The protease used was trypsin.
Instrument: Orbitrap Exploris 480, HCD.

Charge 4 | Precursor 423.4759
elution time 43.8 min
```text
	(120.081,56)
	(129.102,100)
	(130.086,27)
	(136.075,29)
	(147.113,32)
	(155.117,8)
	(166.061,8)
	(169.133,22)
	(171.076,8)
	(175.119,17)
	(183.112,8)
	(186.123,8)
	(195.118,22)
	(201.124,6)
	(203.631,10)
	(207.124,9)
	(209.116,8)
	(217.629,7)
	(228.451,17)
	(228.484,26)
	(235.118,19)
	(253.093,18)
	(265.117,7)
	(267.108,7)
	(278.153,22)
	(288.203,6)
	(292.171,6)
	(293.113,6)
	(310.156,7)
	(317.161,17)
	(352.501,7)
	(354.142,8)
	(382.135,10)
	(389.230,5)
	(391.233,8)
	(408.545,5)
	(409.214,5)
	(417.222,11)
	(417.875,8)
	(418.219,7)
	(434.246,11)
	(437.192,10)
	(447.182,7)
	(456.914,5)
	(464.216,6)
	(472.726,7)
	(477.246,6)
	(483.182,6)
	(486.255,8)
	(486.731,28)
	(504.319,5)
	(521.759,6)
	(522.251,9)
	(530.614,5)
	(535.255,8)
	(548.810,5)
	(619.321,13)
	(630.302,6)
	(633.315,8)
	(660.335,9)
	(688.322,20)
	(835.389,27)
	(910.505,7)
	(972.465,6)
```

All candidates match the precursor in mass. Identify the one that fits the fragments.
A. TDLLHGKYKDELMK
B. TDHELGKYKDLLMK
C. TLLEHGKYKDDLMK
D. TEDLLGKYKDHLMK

Choice B, TDHELGKYKDLLMK.

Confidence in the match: almost certain
Peaks accounted for:
147.11,y_1
278.15,y_2
391.23,y_3
504.32,y_4
910.51,y_7
530.61,y_13^3
354.14,b_3
483.18,b_4
472.73,b_8^2
129.10,y_1-18
130.09,y_1-17
464.22,b_8-17^2
136.08,imm. Y